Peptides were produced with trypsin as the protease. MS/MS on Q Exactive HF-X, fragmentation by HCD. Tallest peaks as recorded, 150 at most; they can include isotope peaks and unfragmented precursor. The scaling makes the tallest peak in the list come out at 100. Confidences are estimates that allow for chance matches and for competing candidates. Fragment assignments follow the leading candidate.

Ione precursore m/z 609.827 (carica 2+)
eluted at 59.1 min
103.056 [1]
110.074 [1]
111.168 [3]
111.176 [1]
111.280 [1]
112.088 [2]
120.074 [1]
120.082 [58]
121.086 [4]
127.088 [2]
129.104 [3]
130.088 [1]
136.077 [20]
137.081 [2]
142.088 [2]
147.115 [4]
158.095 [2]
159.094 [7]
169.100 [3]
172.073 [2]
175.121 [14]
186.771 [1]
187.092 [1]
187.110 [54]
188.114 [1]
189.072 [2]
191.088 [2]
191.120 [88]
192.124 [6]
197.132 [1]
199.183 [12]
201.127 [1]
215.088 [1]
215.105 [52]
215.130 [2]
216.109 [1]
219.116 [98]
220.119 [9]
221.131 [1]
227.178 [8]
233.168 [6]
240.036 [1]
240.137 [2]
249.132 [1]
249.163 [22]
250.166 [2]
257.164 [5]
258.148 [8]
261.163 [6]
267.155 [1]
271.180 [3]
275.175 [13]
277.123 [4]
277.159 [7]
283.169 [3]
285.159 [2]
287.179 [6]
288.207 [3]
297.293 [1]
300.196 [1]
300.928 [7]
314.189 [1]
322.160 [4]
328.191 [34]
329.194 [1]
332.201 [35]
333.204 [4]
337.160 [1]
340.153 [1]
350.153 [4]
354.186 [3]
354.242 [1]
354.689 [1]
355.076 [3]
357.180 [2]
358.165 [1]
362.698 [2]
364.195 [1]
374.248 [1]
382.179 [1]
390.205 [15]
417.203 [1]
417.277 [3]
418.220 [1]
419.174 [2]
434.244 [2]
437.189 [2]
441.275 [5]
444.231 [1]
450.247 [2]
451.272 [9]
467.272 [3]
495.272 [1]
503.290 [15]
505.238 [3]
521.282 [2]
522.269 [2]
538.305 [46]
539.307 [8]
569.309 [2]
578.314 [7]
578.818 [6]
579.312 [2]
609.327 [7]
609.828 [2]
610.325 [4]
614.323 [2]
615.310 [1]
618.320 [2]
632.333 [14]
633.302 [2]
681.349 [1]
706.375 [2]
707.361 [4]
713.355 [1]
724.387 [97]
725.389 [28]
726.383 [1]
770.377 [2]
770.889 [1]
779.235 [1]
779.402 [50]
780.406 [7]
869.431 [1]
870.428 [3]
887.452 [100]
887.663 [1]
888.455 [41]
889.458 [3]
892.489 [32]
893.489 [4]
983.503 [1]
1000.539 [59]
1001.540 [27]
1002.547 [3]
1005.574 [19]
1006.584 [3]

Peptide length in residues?
9 residues in total.

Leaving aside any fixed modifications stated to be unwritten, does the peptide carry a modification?
No modifications to list.

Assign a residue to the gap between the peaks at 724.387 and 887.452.
The spacing of 163.065 matches tyrosine (Y), whose residue mass is 163.063.

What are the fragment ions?
887.452 (y6), 219.116 (b2), 724.387 (y5), 191.120 (a2), 1000.539 (y7), 120.082 (Imm-F), 538.305 (y4), 888.455 (y6 isotope), 332.201 (b3), 725.389 (y5 isotope), 1001.540 (y7 isotope), 249.163 (int. LY-CO), 136.077 (Imm-Y), 175.121 (y1), 220.119 (b2 isotope), 451.272 (y3), 539.307 (y4 isotope), 277.159 (int. LY), 159.094 (Imm-W), 233.168 (int. FL-CO), 261.163 (int. FL), 192.124 (a2 isotope), 121.086 (Imm-F isotope), 322.160 (int. YW-CO), 707.361 (y5-NH3), 350.153 (int. YW), 333.204 (b3 isotope), 288.207 (y2), 271.180 (y2-NH3), 889.458 (y6 2nd isotope), 467.272 (a4), 354.186 (y5-NH3 2+), 1002.547 (y7 2nd isotope), 870.428 (y6-NH3), 434.244 (y3-NH3), 706.375 (y5-H2O), 609.828 (precursor 2+), 521.282 (y4-NH3), 362.698 (y5 2+), 437.189 (int. YWS), 112.088 (Imm-R-NH3), 419.174 (int. YWS-H2O), 158.095 (y1-NH3), 250.166 (int. LY-CO isotope), 137.081 (Imm-Y isotope), 681.349 (b5), 314.189 (b3-H2O), 495.272 (b4), 983.503 (y7-NH3), 444.231 (y6 2+), 354.689 (y5-NH3 2+ isotope)

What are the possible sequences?
AFLYWSYLR
Confidence: very strong, 99%

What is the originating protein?
NUDIX hydrolase (KII88_01055, A0AB35FWW3, Leuconostoc gelidum), residues 174 to 182 (other genes whose proteins hold it: 3).

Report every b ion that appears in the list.
b2, b3, b4 and b5.

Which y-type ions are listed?
y1, y2, y3, y4, y5, y6 and y7.